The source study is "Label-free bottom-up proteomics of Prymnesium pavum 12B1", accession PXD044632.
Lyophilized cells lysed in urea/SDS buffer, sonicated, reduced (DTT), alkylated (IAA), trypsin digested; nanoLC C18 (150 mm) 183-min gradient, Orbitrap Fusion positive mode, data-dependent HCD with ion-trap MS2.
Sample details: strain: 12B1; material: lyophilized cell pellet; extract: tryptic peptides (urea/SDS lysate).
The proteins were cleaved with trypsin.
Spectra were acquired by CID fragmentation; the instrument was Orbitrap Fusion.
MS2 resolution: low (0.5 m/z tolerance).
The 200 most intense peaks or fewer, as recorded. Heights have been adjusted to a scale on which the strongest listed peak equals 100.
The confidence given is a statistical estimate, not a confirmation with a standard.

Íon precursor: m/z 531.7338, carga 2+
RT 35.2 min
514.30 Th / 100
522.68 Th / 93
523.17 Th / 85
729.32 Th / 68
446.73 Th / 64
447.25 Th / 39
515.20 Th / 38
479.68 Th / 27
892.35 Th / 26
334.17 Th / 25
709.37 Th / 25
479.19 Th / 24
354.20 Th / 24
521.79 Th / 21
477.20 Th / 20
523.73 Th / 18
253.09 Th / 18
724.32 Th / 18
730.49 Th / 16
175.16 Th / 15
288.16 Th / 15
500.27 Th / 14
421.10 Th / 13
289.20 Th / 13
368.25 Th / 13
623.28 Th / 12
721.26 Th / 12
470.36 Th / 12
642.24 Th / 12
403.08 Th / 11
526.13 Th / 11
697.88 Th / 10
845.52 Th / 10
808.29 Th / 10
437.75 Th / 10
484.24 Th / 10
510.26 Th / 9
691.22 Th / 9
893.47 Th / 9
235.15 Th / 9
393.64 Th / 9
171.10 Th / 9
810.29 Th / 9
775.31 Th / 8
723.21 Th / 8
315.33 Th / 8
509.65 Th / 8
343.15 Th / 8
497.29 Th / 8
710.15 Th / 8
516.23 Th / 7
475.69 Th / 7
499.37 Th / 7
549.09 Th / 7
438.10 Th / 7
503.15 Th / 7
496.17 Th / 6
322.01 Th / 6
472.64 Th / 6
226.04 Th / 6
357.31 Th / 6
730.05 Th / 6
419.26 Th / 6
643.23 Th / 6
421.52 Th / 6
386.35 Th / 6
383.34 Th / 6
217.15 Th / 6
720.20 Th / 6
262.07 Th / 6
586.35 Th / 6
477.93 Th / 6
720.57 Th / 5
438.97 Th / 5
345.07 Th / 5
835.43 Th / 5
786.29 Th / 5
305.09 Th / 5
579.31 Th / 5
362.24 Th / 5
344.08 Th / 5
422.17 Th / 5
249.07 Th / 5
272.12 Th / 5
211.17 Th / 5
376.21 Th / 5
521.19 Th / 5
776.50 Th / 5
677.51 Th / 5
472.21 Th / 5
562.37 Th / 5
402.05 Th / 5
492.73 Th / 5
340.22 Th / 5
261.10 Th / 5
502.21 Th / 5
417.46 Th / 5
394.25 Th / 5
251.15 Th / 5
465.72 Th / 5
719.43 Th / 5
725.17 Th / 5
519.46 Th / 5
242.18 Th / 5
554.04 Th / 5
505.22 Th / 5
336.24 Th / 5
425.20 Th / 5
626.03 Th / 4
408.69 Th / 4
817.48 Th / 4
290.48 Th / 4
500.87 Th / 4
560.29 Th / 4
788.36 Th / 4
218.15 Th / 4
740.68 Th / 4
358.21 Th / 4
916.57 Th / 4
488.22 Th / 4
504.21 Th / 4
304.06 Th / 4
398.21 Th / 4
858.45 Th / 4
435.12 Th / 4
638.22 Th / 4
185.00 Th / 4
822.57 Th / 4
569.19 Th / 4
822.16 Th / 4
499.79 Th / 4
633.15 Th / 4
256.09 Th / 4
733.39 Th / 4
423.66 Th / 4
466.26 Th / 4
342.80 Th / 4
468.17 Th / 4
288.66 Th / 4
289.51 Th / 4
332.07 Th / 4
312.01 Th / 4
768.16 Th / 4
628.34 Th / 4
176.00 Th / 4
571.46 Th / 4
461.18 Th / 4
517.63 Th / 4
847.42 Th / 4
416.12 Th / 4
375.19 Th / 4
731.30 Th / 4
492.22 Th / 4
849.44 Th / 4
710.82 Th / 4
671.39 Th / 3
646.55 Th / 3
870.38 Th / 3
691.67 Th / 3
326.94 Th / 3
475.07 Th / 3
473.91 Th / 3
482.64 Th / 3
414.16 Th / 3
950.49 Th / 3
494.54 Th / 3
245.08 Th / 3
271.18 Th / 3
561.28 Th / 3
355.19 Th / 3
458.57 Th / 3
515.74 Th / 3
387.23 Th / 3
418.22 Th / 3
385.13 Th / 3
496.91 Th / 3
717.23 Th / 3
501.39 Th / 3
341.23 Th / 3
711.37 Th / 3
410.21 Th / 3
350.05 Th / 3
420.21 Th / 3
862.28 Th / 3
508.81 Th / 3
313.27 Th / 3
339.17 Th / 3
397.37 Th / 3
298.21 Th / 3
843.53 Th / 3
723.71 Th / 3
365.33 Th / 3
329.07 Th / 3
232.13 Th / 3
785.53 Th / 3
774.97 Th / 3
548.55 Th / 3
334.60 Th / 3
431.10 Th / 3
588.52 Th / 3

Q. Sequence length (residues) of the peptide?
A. Peptide length = 9 residues.

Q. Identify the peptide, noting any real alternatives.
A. GLYSQC(cam)TPH
Assignment confidence: 99%
Competing matches: n/a

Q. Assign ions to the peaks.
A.
171.10: b2
235.15: y2-H2O
253.09: y2
334.17: b3
354.20: y3
355.19: y3 M+1
421.10: b4
446.73: y7(2+)
514.30: y4
515.20: y4 M+1
522.68: p-H2O(2+)
642.24: y5
643.23: y5 M+1
691.22: b6-H2O
709.37: b6
729.32: y6
810.29: b7
892.35: y7
893.47: y7 M+1

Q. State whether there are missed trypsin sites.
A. The peptide contains none.

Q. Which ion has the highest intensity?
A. m/z 514.30, ion y4, the last 4 residues (CTPH), charge 1+.

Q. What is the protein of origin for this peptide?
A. Acyl-CoA dehydrogenase (AB1Y20_015224, A0AB34JW50), residues 496 to 504.